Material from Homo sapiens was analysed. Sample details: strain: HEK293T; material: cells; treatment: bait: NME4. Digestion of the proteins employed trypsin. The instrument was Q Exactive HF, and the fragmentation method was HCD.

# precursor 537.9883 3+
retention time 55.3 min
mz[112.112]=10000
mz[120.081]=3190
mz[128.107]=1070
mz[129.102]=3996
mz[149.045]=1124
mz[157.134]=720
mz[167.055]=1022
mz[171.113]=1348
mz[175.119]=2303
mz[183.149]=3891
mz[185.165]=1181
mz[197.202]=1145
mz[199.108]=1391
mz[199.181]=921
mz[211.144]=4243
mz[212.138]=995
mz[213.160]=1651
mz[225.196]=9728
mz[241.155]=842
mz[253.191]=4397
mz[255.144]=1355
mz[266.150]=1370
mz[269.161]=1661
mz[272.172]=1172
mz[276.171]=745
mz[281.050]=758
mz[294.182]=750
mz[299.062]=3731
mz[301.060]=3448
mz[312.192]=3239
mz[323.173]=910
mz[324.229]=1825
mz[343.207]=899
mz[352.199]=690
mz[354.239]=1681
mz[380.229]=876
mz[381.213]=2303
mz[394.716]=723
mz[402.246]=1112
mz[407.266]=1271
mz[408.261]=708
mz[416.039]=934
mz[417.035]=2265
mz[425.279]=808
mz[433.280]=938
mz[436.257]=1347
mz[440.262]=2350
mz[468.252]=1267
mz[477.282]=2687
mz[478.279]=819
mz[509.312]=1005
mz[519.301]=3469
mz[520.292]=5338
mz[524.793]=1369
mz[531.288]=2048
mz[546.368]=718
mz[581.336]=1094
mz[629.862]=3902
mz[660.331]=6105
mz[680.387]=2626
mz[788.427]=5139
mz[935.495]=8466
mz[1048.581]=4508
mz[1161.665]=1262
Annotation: 175.119 (y1 +R); 402.246 (y3 +NL); 531.288 (y4 +E); 266.150 (y4++); 660.331 (y5 +E); 788.427 (y6 +K); 394.716 (y6++); 935.495 (y7 +F); 468.252 (y7++); 1048.581 (y8 +I); 524.793 (y8++); 1161.665 (y9 +I); 581.336 (y9++); 629.862 (y10++ +P); 680.387 (y11++ +T); 253.191 (b2 +[Delta:H(2)C(2)]-IL); 354.239 (b3 +T); 433.280 (b4-H2O); 546.368 (b5-H2O); 112.112 (a1); 225.196 (a2); 171.113 (int. TP-CO); 183.149 (int. PI-CO); 199.108 (int. TP); 211.144 (int. PI); 276.171 (int. FK); 294.182 (int. LTP-H2O); 312.192 (int. LTP); 324.229 (int. PII); 425.279 (int. LTPI); 120.081 (imm. F)
Top candidate: [Delta:H(2)C(2)]-ILTPIIFKEENLR (0.70)
Observed mass: 1610.943 Da